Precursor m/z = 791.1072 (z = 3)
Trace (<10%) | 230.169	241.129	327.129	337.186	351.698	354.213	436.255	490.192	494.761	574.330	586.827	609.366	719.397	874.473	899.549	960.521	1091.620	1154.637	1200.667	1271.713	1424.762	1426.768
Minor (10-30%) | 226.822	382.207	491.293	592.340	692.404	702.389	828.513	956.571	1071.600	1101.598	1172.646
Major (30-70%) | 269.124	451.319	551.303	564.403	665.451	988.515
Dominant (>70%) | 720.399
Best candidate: (tmtpro)-WTQPGNIVTNGAYTLK(tmtpro)
Match confidence: fairly confident, 90%
Modifications: a TMTpro tag on the N-terminus and a TMTpro tag on K16
Intensity explained: 70%
Residues the ladder does not order: P4-G5, T9-N10
Peaks accounted for:
269.124  int PGN
382.207  int PGNI
451.319  y1
491.293  b1
564.403  y2
574.330  b2-H2O
592.340  b2
665.451  y3
692.404  y10 2+
702.389  b3-H2O
720.399  b3
828.513  y4
874.473  b5
899.549  y5
956.571  y6
960.521  a6
988.515  b6
1101.598  b7
1154.637  y8-NH3
1200.667  b8

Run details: Digestion: trypsin. Mass spectrometer: Orbitrap Fusion Lumos.